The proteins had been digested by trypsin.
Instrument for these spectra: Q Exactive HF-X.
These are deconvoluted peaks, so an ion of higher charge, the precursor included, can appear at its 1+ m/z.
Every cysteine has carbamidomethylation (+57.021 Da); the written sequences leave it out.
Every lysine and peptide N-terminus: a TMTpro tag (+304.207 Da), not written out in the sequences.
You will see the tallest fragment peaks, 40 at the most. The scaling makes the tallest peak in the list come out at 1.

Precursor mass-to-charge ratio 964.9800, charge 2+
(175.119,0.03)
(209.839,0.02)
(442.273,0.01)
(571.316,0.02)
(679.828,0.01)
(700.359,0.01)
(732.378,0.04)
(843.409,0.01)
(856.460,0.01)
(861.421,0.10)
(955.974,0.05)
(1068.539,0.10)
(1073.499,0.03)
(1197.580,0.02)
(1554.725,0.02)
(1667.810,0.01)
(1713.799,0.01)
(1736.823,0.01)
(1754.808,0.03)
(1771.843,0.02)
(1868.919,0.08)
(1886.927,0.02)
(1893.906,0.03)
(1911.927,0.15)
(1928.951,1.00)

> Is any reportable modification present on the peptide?
Nope.

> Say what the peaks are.
175.119 [y1 +R], 732.378 [y6], 861.421 [y7 +E], 1073.499 [y9 +PD], 679.828 [y11++ +ER], 442.273 [b1 +H], 571.316 [b2 +E], 700.359 [b3 +E], 856.460 [b4 +R], 1068.539 [b6 +PD], 1197.580 [b7 +E], 1554.725 [b10 +HGY], 1667.810 [b11 +I], 843.409 [y7-H2O], 1736.823 [b12-H2O], 955.974 [precursor-H2O++], 1928.951 [precursor]

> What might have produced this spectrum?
{"HEERPDEHGYISR": "confident"}

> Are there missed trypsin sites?
None were missed.

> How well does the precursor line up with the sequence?
Referenced to the computed m/z of 964.9803, the error is -0.4 ppm.